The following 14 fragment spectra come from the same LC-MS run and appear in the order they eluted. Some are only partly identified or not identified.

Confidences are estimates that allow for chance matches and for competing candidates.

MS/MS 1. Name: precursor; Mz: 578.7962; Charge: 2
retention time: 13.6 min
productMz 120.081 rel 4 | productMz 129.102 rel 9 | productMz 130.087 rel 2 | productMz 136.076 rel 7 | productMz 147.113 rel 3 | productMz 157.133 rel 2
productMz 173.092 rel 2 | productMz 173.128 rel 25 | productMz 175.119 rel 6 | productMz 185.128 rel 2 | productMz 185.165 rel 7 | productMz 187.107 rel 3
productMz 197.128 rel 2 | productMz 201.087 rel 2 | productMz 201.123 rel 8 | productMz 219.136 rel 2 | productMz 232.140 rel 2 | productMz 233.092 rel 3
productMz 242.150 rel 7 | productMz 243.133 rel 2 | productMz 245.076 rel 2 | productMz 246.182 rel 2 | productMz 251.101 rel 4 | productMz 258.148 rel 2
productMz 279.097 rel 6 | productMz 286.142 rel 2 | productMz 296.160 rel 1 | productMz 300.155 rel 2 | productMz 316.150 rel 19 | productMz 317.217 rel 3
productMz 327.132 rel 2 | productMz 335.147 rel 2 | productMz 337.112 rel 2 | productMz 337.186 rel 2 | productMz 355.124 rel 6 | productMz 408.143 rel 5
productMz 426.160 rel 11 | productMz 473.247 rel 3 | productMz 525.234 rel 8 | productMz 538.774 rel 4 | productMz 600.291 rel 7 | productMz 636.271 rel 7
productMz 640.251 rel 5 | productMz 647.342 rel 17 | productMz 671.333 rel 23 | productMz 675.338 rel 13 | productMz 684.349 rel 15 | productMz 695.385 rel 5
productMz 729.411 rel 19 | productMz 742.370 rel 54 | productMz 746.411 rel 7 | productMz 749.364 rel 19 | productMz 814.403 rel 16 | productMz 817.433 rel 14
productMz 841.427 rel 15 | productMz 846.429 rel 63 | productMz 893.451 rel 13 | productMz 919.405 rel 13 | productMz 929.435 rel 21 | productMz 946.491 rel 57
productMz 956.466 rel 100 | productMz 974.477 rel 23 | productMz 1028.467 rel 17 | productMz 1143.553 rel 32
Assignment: TVDVAAD[Dehydrated]GEAVK
Confidence: 0.70
Also possible: TVDVAADGE[Dehydrated]AVK (0.15)
Fragment assignments under the best match:
- 147.113: y1
- 246.182: y2
- 317.217: y3
- 600.291: y6
- 671.333: y7
- 742.370: y8
- 956.466: y10
- 201.123: b2
- 316.150: b3
- 129.102: y1-H2O
- 130.087: y1-NH3
- 173.128: a2
- 242.150: internal VAA
- 300.155: internal EAV
- 355.124: internal AD[Dehydrated]GE

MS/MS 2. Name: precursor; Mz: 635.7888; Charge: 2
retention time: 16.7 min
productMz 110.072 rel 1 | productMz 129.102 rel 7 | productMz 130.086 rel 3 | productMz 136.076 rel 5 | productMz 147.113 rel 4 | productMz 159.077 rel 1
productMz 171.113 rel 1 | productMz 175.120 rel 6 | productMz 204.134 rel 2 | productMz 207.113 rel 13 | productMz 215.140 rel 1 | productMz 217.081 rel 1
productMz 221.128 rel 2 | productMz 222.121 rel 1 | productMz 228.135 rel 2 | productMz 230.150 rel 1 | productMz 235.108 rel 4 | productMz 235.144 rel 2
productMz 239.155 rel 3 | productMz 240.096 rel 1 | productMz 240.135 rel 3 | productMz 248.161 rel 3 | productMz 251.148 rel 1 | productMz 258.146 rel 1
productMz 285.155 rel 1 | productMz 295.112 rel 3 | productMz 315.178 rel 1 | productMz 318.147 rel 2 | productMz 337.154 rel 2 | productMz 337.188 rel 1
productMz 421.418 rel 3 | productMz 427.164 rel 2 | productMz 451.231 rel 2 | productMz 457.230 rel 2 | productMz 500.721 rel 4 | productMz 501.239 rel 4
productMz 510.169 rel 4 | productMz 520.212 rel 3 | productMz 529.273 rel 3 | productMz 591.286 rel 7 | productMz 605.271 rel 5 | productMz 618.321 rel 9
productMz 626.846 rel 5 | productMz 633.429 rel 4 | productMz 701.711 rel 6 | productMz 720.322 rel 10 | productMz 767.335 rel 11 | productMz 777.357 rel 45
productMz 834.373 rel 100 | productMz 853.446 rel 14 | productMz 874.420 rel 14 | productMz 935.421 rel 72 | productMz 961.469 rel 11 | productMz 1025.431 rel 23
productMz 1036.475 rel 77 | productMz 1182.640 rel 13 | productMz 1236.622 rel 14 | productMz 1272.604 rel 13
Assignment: SFTTGGED[Dehydrated]GYVR
Confidence: 0.80
Fragment assignments:
- 175.120: y1
- 591.286: y5
- 720.322: y6
- 777.357: y7
- 834.373: y8
- 935.421: y9
- 1036.475: y10
- 235.108: b2
- 318.147: b3-H2O
- 207.113: a2
- 159.077: internal TG
- 136.076: imm(Y)

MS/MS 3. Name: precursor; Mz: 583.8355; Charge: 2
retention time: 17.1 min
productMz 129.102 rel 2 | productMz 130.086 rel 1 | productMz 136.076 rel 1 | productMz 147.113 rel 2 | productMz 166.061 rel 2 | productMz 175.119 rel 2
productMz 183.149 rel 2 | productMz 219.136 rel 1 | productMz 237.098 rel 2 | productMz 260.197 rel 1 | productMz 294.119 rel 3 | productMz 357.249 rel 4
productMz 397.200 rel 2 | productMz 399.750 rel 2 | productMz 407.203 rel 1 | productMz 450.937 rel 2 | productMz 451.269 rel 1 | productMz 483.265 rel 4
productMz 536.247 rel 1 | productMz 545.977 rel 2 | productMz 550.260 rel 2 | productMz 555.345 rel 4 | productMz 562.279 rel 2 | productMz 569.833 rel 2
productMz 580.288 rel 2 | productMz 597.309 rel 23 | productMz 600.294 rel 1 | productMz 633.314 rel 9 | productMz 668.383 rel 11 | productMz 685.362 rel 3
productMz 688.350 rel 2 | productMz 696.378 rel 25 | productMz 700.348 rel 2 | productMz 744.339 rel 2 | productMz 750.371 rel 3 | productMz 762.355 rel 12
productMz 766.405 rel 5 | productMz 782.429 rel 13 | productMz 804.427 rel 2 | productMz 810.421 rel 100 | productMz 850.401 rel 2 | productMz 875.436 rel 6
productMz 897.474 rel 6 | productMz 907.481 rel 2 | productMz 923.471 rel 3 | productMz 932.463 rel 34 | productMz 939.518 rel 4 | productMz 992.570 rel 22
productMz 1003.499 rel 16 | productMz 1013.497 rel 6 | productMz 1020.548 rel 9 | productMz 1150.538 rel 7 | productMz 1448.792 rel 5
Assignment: [Formyl]-RIGQNVNPIK
Confidence: 0.40
Fragment assignments:
- 147.113: y1
- 260.197: y2
- 357.249: y3
- 483.265: b4
- 597.309: b5
- 696.378: b6
- 810.421: b7
- 907.481: b8
- 1020.548: b9
- 129.102: y1-H2O
- 130.086: y1-NH3
- 580.288: b5-NH3
- 397.200: b7-NH3^2
- 668.383: a6
- 782.429: a7

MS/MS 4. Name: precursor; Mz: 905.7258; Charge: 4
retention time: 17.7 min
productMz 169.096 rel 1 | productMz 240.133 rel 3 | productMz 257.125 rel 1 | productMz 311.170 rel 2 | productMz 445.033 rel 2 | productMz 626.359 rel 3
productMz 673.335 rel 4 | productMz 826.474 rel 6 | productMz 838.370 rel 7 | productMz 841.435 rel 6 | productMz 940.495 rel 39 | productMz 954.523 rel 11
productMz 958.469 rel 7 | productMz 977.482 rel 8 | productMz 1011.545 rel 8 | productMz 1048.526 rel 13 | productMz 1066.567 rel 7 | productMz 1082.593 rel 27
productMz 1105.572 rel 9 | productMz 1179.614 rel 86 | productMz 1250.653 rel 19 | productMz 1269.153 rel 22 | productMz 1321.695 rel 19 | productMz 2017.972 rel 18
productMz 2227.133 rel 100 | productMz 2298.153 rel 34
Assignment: KLQAGQLSQQPAAAPITGAQGGSHAAPAAPAVQNQQR picked at isotope +1
Confidence: 0.90
Molecular formula: C153H252N52O50 | Calculated monoisotopic mass: 3617.8775 Da | Explained intensity: 87%
Fragment assignments:
- 673.335: y5
- 940.495: y8
- 1011.545: y9
- 1179.614: y11
- 1250.653: y12
- 1321.695: y13
- 958.469: y20^2
- 2227.133: y23
- 626.359: b6
- 826.474: b8
- 954.523: b9
- 1082.593: b10
- 2298.153: b24
- 1269.153: b27^2
- 1105.572: y23-NH3^2
- 169.096: internal PA
- 240.133: internal PAA
- 257.125: internal QQ
- 311.170: internal PAAA

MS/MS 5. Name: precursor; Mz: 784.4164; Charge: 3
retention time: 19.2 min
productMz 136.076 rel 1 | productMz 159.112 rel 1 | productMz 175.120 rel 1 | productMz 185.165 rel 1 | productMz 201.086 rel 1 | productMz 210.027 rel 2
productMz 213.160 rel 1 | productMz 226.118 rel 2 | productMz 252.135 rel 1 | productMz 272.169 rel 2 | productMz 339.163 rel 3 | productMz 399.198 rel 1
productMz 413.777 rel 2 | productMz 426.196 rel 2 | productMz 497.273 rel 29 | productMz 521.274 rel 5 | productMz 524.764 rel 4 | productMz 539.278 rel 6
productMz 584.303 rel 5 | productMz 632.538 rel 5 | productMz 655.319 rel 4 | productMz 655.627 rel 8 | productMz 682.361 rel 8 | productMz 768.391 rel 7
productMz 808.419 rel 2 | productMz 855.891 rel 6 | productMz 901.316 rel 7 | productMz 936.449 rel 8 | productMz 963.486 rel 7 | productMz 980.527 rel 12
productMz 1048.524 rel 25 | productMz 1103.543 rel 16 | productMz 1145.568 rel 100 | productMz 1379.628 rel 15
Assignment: LVLDKADPQPQPPGPDGQPGAPR picked at isotope +1
Confidence: 0.90
Molecular formula: C103H164N30O33 | Calculated monoisotopic mass: 2349.2077 Da | Explained intensity: 53%
Fragment assignments:
- 175.120: y1
- 272.169: y2
- 682.361: y7
- 399.198: y8^2
- 1048.524: y11
- 524.764: y11^2
- 1145.568: y12
- 213.160: b2
- 980.527: b9
- 185.165: a2
- 226.118: internal PQ
- 252.135: internal PPG

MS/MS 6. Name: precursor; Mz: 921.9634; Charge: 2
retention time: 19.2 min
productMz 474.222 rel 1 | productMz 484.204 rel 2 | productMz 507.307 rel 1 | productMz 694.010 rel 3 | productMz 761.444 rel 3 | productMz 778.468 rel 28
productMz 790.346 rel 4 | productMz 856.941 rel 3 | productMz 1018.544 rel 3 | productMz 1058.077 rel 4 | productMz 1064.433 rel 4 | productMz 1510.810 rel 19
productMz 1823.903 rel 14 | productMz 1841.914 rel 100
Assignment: ESDGLYVNADGPRPVPR picked at isotope +1
Confidence: 0.60
Fragment assignments:
- 778.468: y7
- 1510.810: y14
- 856.941: y16^2
- 1064.433: b10
- 761.444: y7-NH3
- 484.204: b5-H2O
- 1841.914: parent

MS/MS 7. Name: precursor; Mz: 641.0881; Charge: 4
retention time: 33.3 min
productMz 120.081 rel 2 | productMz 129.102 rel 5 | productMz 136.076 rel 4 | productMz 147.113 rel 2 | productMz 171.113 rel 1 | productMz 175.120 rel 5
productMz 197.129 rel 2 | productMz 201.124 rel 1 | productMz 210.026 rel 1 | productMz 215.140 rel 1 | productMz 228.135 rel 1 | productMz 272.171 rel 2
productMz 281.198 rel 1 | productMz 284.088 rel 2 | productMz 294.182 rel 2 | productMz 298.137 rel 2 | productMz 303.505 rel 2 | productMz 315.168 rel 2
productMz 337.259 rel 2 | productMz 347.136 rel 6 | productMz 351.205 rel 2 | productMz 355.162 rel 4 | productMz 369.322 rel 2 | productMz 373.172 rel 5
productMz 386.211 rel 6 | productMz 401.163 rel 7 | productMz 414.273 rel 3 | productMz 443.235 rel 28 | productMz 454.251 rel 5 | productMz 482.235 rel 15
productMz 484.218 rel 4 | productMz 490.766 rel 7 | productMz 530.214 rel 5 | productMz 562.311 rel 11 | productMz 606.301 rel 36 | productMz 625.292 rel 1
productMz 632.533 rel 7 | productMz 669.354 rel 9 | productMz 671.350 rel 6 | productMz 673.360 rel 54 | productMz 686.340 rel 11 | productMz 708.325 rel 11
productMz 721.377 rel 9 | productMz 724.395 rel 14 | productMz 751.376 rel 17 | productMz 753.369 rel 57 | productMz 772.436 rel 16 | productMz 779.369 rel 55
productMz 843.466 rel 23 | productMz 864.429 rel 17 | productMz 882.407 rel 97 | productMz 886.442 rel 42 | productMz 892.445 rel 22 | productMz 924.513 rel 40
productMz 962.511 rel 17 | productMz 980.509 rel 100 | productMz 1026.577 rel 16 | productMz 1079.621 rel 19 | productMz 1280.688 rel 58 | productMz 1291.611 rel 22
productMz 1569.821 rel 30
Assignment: ATTHAPEAIVGAQYAVHAVPVQSSR picked at isotope +1
Confidence: 0.90
Molecular formula: C112H178N34O35 | Calculated monoisotopic mass: 2559.3194 Da | Explained intensity: 45%
Fragment assignments:
- 175.120: y1
- 673.360: y6
- 772.436: y7
- 843.466: y8
- 980.509: y9
- 490.766: y9^2
- 721.377: y13^2
- 1569.821: y15
- 482.235: b5
- 708.325: b7
- 779.369: b8
- 892.445: b9
- 962.511: y9-H2O
- 886.442: b18-NH3^2
- 751.376: a8
- 171.113: internal AV
- 197.129: internal VP
- 228.135: internal VQ
- 298.137: internal APE
- 315.168: internal VQS
- 136.076: imm(Y)

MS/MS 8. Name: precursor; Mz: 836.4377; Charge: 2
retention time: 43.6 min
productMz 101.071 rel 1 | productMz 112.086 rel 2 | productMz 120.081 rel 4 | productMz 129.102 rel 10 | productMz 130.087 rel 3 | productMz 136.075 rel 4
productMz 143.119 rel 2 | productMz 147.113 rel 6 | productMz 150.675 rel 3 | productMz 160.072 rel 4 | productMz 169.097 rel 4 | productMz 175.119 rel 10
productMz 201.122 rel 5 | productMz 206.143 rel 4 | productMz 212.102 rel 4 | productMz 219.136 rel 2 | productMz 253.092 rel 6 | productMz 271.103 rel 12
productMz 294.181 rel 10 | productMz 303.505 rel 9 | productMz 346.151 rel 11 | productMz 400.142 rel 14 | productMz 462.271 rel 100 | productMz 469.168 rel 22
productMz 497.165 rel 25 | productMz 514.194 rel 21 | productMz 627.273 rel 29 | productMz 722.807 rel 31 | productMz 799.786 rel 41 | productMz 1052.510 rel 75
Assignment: [Formyl]-NQENINLEKVPAFK
Confidence: 0.90
Molecular formula: C74H118N20O24 | Calculated monoisotopic mass: 1670.8628 Da | Precursor mass error: -1.2 ppm | Explained intensity: 52%
Fragment assignments:
- 147.113: y1
- 294.181: y2
- 462.271: y4
- 271.103: b2
- 400.142: b3
- 514.194: b4
- 627.273: b5
- 129.102: y1-H2O
- 130.087: y1-NH3
- 253.092: b2-H2O
- 497.165: b4-NH3
- 169.097: internal PA
- 101.071: imm(Q)
- 120.081: imm(F)

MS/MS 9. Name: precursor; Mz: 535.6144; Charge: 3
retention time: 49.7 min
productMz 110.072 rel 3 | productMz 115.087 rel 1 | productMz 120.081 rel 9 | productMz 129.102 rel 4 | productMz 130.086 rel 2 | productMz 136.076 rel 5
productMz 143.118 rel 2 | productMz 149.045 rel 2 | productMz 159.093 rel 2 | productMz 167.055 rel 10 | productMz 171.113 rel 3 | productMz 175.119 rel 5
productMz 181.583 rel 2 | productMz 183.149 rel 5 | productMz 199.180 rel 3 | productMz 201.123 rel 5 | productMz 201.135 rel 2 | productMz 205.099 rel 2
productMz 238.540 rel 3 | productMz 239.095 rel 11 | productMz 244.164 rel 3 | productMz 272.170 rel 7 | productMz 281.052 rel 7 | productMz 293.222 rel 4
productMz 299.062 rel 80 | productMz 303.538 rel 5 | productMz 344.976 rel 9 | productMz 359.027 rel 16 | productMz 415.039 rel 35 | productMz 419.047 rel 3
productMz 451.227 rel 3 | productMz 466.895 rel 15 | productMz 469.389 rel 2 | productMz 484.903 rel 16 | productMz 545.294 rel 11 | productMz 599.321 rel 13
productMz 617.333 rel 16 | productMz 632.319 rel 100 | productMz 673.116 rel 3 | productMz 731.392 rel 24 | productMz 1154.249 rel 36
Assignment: TPLGTFQQVSLC[Carbamidomethyl]PR picked at isotope +1
Confidence: 0.90
Molecular formula: C70H114N20O21S | Calculated monoisotopic mass: 1602.8188 Da | Explained intensity: 39%
Fragment assignments:
- 175.119: y1
- 272.170: y2
- 545.294: y4
- 632.319: y5
- 731.392: y6
- 617.333: b6
- 599.321: b6-H2O
- 171.113: a2
- 120.081: imm(F)

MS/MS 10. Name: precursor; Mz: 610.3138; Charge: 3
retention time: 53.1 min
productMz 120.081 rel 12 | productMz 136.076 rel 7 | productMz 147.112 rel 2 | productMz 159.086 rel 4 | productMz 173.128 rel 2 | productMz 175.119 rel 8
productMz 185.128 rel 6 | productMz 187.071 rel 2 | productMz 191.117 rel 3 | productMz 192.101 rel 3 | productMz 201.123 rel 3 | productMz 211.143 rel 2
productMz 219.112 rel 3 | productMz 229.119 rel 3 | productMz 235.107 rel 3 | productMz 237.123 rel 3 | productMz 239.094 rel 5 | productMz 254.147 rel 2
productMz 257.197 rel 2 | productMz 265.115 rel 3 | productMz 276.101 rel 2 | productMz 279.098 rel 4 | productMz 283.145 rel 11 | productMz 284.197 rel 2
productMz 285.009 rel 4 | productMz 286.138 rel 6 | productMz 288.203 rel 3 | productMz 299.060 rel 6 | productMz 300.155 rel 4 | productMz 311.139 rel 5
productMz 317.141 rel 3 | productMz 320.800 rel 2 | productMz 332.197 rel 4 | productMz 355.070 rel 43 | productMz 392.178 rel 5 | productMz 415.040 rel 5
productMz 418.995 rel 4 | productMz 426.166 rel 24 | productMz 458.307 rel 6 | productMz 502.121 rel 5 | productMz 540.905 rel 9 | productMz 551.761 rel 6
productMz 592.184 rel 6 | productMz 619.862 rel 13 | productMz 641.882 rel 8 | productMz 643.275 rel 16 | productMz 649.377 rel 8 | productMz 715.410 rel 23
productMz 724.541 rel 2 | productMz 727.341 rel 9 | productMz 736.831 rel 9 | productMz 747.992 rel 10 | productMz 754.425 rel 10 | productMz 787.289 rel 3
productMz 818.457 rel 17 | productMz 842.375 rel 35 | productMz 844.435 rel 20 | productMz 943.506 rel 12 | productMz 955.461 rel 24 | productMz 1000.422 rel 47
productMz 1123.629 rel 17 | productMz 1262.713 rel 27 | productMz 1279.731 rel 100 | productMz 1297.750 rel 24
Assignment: RQDQDLEDIEQAVIR picked at isotope +1
Confidence: 0.99
Molecular formula: C75H126N24O29 | Calculated monoisotopic mass: 1826.9123 Da | Explained intensity: 17%
Fragment assignments:
- 175.119: y1
- 288.203: y2
- 458.307: y4
- 715.410: y6
- 943.506: y8
- 643.275: b5
- 1000.422: b8

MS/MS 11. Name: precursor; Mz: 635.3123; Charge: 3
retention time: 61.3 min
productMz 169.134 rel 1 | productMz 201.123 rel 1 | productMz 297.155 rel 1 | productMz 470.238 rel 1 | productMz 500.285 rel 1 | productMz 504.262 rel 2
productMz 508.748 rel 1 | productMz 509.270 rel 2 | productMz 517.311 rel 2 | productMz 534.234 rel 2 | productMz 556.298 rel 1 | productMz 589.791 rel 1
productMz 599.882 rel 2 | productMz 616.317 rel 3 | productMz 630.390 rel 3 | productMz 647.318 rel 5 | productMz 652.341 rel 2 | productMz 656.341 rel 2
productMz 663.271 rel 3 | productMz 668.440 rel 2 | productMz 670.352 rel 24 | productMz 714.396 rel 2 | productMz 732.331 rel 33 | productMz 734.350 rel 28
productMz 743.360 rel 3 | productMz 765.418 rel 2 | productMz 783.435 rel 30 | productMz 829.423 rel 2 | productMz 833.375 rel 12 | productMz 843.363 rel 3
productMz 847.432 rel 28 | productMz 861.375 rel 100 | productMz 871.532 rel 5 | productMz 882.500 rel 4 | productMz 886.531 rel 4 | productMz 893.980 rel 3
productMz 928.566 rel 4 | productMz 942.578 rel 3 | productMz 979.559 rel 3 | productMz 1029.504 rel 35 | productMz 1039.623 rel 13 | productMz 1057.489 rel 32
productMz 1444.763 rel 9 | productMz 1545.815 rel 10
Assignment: [Formyl]-GIDRFDEPVLSM[Oxidation]RPLD
Confidence: 0.35
Fragment assignments:
- 500.285: y4
- 647.318: y5
- 734.350: y6
- 847.432: y7
- 470.238: b4
- 732.331: b6
- 861.375: b7
- 1057.489: b9
- 670.352: y6-CH4SO
- 783.435: y7-CH4SO
- 829.423: y7-H2O
- 882.500: y8-CH4SO
- 979.559: y9-CH4SO
- 843.363: b7-H2O
- 833.375: a7
- 1029.504: a9
- 201.123: internal LS
- 504.262: internal LSM[Oxidation]R
- 534.234: internal DRFD

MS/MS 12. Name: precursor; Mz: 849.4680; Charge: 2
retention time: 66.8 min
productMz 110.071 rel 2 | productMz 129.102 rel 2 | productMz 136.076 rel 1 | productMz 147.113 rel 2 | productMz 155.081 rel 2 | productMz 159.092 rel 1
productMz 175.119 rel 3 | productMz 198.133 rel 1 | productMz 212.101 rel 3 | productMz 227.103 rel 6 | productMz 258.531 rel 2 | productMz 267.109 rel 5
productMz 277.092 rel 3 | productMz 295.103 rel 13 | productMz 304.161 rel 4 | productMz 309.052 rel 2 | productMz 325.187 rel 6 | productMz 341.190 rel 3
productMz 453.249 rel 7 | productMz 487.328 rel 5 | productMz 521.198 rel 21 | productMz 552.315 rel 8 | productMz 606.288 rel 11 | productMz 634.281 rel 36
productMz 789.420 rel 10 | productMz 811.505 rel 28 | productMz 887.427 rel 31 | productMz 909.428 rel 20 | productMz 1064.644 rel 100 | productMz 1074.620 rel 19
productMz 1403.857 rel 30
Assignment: [Formyl]-EHPEIPGVPNLQVIK
Confidence: 0.35
Fragment assignments:
- 147.113: y1
- 487.328: y4
- 811.505: y7
- 1064.644: y10
- 295.103: b2
- 521.198: b4
- 634.281: b5
- 887.427: b8
- 129.102: y1-H2O
- 277.092: b2-H2O
- 267.109: a2
- 606.288: a5
- 155.081: internal PG
- 212.101: internal PN
- 227.103: internal PE
- 325.187: internal PNL
- 552.315: internal PNLQV
- 110.071: imm(H)

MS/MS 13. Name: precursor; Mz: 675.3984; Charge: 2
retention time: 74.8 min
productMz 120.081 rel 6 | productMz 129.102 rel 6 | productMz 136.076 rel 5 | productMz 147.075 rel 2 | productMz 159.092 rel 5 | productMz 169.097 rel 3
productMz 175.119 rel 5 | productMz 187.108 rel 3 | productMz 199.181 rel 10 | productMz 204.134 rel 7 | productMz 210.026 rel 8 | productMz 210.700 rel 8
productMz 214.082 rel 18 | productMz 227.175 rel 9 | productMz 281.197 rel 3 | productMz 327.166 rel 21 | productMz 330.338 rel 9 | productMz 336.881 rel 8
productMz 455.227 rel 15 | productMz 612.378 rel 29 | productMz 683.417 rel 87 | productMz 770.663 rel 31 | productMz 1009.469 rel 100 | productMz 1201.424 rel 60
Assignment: [Formyl]-AGGLQVLPAVIQR
Confidence: 0.40
Fragment assignments:
- 175.119: y1
- 683.417: y6
- 214.082: b3
- 327.166: b4
- 455.227: b5

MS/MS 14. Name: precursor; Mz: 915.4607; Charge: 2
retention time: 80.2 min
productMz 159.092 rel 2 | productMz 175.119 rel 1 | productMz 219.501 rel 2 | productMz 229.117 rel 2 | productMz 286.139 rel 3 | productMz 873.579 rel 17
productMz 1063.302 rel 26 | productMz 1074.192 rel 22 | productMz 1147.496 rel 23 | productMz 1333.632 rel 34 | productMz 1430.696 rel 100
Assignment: EVGLPFTAYYAVDEVR picked at isotope +1
Confidence: 0.90
Molecular formula: C85H125N19O26 | Calculated monoisotopic mass: 1827.9043 Da | Explained intensity: 61%
Fragment assignments:
- 175.119: y1
- 1333.632: y11
- 1430.696: y12
- 229.117: b2
- 286.139: b3

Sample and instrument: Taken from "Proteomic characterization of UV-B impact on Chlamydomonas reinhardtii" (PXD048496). The sample was taken from Chlamydomonas reinhardtii. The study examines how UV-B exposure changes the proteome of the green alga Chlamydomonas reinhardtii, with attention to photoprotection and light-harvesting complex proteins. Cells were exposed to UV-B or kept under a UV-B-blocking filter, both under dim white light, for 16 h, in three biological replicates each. Sample conditions: material: cells, membrane-enriched pellet; treatment: UV-B; time: 16 h; medium: High Salt Medium. Enzyme used for proteolysis: trypsin. What were the spectra measured on? Q Exactive HF.